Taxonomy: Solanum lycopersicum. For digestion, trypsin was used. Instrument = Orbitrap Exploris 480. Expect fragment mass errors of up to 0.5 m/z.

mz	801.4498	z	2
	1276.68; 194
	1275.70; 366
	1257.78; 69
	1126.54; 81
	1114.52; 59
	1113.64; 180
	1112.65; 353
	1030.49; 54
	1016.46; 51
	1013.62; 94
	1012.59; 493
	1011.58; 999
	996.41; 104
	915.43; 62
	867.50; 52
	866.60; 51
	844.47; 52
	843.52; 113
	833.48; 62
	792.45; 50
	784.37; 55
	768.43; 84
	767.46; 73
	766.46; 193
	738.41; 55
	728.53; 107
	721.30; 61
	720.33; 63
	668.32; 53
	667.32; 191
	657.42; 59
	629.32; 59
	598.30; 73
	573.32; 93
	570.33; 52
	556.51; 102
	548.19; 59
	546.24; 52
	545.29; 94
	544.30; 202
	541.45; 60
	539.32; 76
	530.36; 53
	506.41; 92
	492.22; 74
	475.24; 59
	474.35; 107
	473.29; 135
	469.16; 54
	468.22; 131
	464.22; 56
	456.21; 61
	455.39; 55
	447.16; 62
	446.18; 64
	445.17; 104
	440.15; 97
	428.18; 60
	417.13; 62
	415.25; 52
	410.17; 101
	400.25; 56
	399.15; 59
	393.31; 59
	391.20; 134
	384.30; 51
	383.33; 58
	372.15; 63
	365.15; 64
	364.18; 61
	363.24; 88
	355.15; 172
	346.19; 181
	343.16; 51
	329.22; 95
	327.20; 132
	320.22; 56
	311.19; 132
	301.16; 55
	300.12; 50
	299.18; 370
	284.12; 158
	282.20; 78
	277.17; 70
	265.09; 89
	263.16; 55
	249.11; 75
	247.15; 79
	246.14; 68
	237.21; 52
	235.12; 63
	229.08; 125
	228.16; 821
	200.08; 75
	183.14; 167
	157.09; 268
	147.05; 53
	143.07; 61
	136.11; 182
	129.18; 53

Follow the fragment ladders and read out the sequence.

The 2+ precursor ion, m/z 801.4498, has neutral mass 1600.885 Da.

y series, C-terminal end first, starting from the mass of water plus a proton (19.018):
y1 147.05: +128.03 = K/Q
y2 246.14: +99.09 = V
y4 473.29: +227.15 = possibly A + R, or K/Q + V, or L/I + N
y5 544.30: +71.01 = A
y6 657.42: +113.12 = L/I
y7 728.53: +71.11 = A
y8 843.52: +114.99 = D
y10 1011.58: +168.06 = possibly A + P
y11 1112.65: +101.07 = T
y12 1275.70: +163.05 = Y
What remains between the final y ion and the whole peptide (MH+)? 326.19 = a gap consistent with Y + Y

Starting from a proton (1.007), the b series reads from the N-terminus:
b? 157.09: +156.08 = possibly R, or G + V
b? 228.16: +71.07 = A
b? 327.20: +99.04 = V

Result: <156.08>AVYT<168.06>DALA<227.15>V(K/Q), incomplete where a mass is shown. I and L are not distinguished.

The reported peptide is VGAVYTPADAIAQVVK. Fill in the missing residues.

156.08 Da is VG, whose residues add up to 156.090.
168.06 Da is PA, whose residues add up to 168.090.
227.15 Da is QV, whose residues add up to 227.127.
Whole peptide: calculated 1600.882 Da, measured 1600.885.

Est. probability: 0.99
Fragment ions: 136.11: imm(Y); 147.05: y(1); 157.09: b(2); 200.08: a(3); 228.16: b(3); 246.14: y(2); 299.18: a(4); 327.20: b(4); 455.39: y(4)-H2O; 456.21: y(4)-NH3; 473.29: y(4); 506.41: y(10)(2+); 544.30: y(5); 545.29: y(5) 13C; 573.32: b(6)-H2O; 657.42: y(6); 728.53: y(7); 792.45: precursor-H2O(2+); 843.52: y(8); 844.47: y(8) 13C; 1011.58: y(10); 1012.59: y(10) 13C; 1112.65: y(11); 1113.64: y(11) 13C; 1275.70: y(12); 1276.68: y(12) 13C